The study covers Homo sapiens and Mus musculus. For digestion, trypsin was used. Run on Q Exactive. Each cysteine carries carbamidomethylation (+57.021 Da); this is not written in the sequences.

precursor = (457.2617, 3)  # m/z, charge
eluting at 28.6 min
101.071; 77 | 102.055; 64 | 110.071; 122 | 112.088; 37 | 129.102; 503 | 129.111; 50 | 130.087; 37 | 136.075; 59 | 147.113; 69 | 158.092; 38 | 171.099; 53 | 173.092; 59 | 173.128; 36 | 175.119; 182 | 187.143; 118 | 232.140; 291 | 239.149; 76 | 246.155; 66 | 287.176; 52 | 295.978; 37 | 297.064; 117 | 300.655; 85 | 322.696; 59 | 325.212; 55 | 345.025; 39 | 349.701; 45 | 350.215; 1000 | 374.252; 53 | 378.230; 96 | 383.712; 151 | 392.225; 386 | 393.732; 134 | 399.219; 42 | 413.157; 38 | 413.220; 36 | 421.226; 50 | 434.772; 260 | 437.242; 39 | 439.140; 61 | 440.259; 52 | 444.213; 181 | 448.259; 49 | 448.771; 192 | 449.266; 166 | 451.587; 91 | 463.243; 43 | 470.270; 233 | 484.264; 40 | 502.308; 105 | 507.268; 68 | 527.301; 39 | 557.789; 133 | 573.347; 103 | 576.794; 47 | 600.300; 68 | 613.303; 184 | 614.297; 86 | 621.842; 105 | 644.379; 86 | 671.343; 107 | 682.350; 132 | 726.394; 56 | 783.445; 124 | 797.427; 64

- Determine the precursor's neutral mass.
  1368.763 Da = 3 × (m/z − 1.00728).

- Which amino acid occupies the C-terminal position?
  Arginine (R)

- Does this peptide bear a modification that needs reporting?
  None.

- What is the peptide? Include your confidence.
  QRQAELAAQKAR [0.99]

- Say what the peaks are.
  101.071: a1
102.055: imm E
112.088: imm R-NH3
158.092: y1-NH3
175.119: y1
246.155: y2
287.176: y5 2+
322.696: y6 2+
374.252: y3
399.219: b7 2+
413.220: b3
451.587: precursor-NH3 3+
470.270: y9-H2O 2+
484.264: b4
502.308: y4
573.347: y5
613.303: b5
644.379: y6
726.394: b6
797.427: b7

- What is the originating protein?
  Arginine and glutamate-rich protein 1 (ARGLU1, Q9NWB6, Homo sapiens), residues 179 to 190 (shared; other genes: 1).

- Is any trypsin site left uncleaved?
  missed=2; after R2 and K10.

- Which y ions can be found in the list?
  y1, y2, y3, y4, y5 and y6.

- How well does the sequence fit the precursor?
  The m/z should be 457.2601 in theory, so the error is +3.4 ppm.